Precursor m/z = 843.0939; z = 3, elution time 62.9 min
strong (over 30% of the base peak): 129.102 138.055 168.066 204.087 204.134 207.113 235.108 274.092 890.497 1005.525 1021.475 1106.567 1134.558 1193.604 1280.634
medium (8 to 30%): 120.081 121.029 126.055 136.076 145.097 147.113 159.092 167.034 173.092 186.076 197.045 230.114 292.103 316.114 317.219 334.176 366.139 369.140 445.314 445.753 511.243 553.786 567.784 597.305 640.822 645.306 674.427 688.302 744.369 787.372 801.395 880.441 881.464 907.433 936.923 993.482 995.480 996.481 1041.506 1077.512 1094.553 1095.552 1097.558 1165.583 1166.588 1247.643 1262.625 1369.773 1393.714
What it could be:
1) SFVSSHVYNIISSTDSETQKLGK - firm, 99%
Mods: none | Theoretical neutral mass: 2526.2602 Da | Precursor error: -0.1 ppm | Intensity explained: 60% | Backbone bonds with an ion: 17 of 22 | Protein: Vitellogenin domain-containing protein (pum2, A0A8C4GTF6) | Residues: 558-580 | Taxon: Dicentrarchus labrax
Fragment ions: 1134.558 = b10, 1280.634 = y12, 1021.475 = b9, 207.113 = a2, 235.108 = b2, 204.134 = y2, 129.102 = y1-H2O, 1005.525 = y9, 890.497 = y8, 1193.604 = y11, 1106.567 = y10, 136.076 = Y immonium, 744.369 = b7, 120.081 = F immonium, 511.243 = b9²⁺, 553.786 = y10²⁺, 147.113 = y1, 1247.643 = b11, 907.433 = b8, 1393.714 = y13, 640.822 = y12²⁺, 674.427 = y6, 567.784 = b10²⁺, 317.219 = y3, 1097.558 = y20²⁺, 445.314 = y4, 1262.625 = y12-H2O, 230.114 = internal TQ, 645.306 = b6, 993.482 = a9, 597.305 = y11²⁺, 334.176 = b3, 445.753 = y8²⁺
Likely interfering peptide: EADAMAVDGGQVYTAGK, charge 2, m/z 841.89; its peaks: 316.114 = b3, 688.302 = b7, 995.480 = y10, 1094.553 = y11, 1165.583 = y12

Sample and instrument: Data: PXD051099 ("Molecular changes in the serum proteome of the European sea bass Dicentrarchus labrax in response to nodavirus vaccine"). Species of origin: Dicentrarchus labrax. Protease used: trypsin. Analysis was carried out on Orbitrap Exploris 480.